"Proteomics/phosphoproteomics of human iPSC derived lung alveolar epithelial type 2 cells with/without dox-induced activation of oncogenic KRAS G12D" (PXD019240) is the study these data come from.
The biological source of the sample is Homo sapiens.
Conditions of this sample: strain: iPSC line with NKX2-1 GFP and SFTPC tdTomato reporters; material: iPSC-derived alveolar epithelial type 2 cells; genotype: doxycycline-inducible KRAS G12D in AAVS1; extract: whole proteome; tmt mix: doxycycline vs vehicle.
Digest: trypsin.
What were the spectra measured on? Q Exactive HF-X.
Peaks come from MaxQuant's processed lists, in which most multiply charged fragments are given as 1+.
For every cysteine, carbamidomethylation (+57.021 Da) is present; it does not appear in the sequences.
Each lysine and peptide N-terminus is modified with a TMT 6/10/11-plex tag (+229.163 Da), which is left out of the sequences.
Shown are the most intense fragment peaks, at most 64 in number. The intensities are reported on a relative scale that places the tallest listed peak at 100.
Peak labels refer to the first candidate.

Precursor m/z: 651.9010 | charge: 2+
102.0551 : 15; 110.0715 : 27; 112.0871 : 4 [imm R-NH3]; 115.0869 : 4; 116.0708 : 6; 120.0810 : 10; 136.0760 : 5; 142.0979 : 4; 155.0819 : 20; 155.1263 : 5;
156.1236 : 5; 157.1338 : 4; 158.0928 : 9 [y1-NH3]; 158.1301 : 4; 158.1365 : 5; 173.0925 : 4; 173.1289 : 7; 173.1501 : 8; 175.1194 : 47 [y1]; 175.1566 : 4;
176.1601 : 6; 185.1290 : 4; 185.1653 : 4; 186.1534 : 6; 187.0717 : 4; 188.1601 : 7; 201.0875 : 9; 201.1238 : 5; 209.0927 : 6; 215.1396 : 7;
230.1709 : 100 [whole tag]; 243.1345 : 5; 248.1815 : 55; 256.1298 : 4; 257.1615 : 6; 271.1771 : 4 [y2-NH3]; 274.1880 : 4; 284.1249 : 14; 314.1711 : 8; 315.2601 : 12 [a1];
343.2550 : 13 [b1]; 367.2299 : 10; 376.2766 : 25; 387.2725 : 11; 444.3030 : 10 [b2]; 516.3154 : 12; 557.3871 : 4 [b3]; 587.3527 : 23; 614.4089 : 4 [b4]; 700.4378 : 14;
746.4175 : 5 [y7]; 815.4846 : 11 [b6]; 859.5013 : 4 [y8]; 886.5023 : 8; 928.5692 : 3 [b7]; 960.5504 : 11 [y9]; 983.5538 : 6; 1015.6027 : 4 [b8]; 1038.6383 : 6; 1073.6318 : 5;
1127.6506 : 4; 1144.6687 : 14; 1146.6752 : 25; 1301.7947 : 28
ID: LTIGSNLSIR
Confidence in the match: near certain
Modifications: only the fixed ones; Chemical formula: C54[13C]4H104N15[15N]O17; Mass error: +0.4 ppm; Explained intensity: 34%; Backbone bonds with an ion: 8 of 9; Protein match: X-ray repair cross-complementing protein 5 (XRCC5, P13010); Location: 251-260; Residues whose order the peaks leave open: S5-N6